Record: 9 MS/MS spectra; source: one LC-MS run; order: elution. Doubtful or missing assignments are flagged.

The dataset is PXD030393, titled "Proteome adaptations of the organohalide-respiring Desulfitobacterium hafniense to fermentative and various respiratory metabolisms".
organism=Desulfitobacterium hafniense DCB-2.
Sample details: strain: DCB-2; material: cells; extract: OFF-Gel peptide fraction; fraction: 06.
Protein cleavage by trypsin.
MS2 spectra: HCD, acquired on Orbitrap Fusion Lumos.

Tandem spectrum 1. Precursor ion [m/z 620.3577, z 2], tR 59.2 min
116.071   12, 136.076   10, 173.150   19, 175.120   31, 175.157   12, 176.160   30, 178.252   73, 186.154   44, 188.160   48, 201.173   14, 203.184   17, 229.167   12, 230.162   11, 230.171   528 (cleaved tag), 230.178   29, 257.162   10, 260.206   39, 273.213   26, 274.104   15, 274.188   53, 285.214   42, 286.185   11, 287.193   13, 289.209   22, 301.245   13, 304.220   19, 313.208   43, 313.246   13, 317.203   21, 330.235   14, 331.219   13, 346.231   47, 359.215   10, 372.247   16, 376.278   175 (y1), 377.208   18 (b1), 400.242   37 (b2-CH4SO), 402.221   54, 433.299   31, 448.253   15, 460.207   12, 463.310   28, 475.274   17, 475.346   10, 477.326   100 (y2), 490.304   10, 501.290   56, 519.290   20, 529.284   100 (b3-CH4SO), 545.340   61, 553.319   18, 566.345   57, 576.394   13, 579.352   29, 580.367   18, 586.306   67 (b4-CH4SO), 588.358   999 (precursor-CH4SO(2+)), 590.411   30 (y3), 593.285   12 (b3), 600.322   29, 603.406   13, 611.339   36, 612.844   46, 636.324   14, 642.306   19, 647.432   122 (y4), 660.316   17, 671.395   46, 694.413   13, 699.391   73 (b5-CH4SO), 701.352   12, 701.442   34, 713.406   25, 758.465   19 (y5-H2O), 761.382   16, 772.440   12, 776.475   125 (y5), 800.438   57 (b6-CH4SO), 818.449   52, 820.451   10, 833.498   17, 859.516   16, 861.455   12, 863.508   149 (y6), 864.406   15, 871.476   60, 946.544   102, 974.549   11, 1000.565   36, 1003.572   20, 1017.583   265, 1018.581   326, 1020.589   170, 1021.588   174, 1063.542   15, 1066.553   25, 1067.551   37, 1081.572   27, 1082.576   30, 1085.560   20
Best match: (tmt)-M(ox)SEGLTK(tmt)
Probability: 90%
Explained intensity: 46%

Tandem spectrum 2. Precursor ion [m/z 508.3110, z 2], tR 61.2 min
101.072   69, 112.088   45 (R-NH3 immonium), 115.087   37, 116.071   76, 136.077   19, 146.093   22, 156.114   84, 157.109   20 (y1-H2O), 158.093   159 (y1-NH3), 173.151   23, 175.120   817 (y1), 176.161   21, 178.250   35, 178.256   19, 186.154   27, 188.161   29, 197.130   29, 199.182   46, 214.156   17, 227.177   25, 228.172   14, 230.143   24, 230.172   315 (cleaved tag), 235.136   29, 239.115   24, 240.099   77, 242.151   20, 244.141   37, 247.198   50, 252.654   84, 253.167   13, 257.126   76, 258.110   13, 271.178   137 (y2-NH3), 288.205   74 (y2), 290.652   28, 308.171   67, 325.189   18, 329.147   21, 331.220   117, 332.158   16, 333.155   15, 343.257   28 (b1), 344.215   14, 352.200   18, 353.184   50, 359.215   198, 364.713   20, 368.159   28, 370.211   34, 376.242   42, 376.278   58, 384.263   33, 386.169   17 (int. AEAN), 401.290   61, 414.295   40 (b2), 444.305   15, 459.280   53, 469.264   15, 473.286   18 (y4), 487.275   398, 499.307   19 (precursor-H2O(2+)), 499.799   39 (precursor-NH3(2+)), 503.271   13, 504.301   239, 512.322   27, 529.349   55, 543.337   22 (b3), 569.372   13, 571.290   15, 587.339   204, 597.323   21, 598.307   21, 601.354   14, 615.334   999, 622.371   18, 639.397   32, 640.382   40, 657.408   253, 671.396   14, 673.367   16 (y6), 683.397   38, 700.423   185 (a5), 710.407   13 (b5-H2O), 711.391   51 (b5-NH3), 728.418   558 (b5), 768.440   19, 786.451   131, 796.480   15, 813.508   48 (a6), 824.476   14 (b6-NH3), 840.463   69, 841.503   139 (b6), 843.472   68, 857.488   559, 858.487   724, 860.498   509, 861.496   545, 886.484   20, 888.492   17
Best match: (tmt)-LAEANLR
Probability: 40%
Other contenders: (tmt)-LAEQGIR 20%
Different peptides fit this precursor.

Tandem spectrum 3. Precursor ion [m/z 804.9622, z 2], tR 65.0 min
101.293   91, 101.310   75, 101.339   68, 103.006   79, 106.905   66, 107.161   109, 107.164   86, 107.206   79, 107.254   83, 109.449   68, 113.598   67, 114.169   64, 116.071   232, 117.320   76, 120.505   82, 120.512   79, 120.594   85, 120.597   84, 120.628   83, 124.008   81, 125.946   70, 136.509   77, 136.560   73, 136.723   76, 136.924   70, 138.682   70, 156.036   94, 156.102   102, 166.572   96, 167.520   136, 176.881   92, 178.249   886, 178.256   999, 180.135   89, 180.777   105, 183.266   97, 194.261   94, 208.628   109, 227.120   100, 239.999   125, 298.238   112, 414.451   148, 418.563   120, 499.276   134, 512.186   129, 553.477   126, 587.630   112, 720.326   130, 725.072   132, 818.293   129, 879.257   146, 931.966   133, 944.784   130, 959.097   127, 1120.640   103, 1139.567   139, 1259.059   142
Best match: unknown

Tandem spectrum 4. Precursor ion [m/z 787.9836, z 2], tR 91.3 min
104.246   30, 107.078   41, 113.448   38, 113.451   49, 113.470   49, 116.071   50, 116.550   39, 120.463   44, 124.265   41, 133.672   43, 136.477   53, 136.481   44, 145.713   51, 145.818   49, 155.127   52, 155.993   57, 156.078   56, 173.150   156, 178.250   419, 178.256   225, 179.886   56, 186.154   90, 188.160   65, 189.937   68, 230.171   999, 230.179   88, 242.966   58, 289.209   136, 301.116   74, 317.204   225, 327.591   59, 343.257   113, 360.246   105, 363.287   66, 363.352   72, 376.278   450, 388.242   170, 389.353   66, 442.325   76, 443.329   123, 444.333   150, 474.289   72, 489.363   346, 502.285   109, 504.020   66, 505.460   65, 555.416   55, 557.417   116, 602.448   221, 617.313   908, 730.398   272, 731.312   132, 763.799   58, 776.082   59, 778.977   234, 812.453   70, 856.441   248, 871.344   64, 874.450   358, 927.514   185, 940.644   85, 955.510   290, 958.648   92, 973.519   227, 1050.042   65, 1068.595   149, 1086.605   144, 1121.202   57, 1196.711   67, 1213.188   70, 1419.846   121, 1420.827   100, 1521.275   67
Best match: no confident match

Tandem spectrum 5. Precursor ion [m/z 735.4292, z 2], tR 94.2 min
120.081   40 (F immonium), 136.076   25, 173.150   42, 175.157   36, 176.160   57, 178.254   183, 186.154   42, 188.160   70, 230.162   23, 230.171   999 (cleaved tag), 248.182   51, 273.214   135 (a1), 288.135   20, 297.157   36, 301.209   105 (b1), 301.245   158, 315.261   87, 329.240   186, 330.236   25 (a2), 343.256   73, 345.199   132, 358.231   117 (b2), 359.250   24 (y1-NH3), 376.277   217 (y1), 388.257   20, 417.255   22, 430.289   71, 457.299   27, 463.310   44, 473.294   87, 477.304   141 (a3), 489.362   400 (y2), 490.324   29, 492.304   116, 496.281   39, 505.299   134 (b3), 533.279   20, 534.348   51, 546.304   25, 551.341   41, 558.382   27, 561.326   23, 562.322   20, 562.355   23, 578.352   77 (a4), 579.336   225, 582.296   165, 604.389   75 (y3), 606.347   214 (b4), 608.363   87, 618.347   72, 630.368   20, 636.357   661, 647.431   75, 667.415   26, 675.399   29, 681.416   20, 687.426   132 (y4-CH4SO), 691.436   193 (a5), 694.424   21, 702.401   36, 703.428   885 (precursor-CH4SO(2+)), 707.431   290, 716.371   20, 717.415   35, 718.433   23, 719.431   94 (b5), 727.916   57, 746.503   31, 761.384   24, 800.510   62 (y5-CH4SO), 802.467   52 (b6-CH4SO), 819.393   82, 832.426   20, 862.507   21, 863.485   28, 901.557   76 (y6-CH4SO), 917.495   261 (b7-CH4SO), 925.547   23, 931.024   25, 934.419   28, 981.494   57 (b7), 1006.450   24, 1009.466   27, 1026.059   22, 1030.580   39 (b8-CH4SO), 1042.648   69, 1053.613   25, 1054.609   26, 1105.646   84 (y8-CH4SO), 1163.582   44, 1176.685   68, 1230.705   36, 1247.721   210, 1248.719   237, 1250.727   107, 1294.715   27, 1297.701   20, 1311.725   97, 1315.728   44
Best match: (tmt)-AGFTIM(ox)DLK(tmt)
Probability: 95%
Explained intensity: 47%

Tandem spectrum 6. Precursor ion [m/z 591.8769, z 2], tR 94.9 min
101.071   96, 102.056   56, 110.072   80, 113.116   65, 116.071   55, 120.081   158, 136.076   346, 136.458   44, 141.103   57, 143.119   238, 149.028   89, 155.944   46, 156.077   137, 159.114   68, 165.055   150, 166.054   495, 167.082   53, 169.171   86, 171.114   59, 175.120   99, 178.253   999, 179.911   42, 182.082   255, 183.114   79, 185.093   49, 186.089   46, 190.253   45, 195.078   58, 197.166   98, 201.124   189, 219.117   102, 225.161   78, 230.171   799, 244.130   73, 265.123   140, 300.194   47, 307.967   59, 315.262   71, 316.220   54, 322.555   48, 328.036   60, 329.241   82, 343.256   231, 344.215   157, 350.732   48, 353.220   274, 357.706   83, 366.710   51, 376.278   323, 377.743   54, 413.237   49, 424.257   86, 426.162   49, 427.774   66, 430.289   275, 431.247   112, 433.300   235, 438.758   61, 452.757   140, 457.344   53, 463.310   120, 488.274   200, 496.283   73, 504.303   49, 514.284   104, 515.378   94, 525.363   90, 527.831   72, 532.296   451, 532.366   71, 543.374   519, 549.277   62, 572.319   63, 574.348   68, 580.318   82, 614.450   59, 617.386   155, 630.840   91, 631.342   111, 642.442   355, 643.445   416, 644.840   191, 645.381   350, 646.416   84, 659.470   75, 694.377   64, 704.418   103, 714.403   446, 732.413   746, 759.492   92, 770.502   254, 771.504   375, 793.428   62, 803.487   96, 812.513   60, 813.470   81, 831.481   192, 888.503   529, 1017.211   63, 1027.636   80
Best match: not identified

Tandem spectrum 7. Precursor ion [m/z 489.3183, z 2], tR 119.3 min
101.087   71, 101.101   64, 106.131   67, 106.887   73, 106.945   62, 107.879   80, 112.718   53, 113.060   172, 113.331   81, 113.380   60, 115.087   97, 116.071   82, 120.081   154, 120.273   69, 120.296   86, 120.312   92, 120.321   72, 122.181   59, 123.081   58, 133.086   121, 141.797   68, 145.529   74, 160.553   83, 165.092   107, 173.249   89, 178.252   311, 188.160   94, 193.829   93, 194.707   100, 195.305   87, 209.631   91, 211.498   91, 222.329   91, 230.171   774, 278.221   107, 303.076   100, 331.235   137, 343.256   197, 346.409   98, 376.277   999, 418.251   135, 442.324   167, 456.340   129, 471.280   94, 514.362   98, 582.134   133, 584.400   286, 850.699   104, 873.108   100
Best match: no peptide assigned

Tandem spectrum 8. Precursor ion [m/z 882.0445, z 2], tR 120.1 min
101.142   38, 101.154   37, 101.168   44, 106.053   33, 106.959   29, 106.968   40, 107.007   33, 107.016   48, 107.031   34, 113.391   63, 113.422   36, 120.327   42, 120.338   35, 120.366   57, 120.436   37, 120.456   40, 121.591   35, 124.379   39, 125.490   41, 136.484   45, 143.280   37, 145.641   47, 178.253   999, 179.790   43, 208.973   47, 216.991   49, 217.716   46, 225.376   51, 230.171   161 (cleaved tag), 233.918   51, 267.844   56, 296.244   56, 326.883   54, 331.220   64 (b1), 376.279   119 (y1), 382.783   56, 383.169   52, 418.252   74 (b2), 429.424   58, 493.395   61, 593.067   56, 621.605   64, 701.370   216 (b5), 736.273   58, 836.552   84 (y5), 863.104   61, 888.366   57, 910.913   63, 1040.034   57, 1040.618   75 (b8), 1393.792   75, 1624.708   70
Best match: (tmt)-TSPADLILFTVK(tmt)
Probability: 80%

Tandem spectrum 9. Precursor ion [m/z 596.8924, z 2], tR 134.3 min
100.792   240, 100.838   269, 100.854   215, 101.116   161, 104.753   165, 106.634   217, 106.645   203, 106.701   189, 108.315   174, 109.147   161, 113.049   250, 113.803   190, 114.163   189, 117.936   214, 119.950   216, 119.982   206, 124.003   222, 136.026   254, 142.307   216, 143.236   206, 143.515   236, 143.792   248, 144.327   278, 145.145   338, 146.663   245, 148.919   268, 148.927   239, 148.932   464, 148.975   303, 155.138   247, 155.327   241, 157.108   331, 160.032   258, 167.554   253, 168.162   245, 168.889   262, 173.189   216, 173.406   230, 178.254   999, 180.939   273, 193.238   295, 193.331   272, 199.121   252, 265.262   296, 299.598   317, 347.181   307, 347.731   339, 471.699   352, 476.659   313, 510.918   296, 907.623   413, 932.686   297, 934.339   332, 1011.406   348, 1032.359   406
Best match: not identified